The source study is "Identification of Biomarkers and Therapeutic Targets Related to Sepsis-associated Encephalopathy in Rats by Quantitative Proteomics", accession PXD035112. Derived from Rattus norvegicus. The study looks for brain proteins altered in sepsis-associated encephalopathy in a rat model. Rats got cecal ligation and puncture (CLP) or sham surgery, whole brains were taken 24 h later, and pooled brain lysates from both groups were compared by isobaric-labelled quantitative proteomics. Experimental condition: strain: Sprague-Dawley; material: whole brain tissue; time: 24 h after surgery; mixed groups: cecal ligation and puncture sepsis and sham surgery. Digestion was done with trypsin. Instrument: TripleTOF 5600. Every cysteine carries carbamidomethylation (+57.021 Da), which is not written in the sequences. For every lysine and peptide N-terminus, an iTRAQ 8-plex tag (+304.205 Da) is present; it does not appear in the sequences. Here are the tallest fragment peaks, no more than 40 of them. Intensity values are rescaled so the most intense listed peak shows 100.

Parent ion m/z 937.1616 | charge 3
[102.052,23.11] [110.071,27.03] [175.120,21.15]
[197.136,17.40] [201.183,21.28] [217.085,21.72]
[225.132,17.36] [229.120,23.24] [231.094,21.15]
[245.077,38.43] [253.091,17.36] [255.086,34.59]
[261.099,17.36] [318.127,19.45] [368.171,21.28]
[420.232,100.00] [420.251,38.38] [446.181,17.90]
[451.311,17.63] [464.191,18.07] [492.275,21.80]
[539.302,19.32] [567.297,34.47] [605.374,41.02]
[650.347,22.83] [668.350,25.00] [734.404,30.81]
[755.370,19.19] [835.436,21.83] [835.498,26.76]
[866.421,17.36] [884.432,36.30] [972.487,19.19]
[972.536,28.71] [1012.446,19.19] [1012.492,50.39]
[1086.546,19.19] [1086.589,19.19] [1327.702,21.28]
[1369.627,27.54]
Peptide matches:
  DFTSEQIDEILQNHTEIVFAR [99%]
Elemental formula: C117[13C]7H193N32[15N]O41 | Calculated monoisotopic mass: 2808.4237 Da | Precursor error: +14.0 ppm | Share of listed intensity explained: 57% | Organism: Rattus norvegicus | Order not fixed by the main ion series: I7-E9, L11-Q12, H14-T15, I17-A20
Matched peaks: 110.071 imm(H), 175.120 y1, 245.077 internal DE, 318.127 internal TSE, 420.232 b1, 539.302 a2, 567.297 b2, 605.374 y5, 650.347 b3-H2O, 668.350 b3, 734.404 y6, 755.370 b4, 866.421 b5-H2O, 884.432 b5, 972.536 y8, 1012.492 b6, 1086.589 y9, 1327.702 y11, 1369.627 b9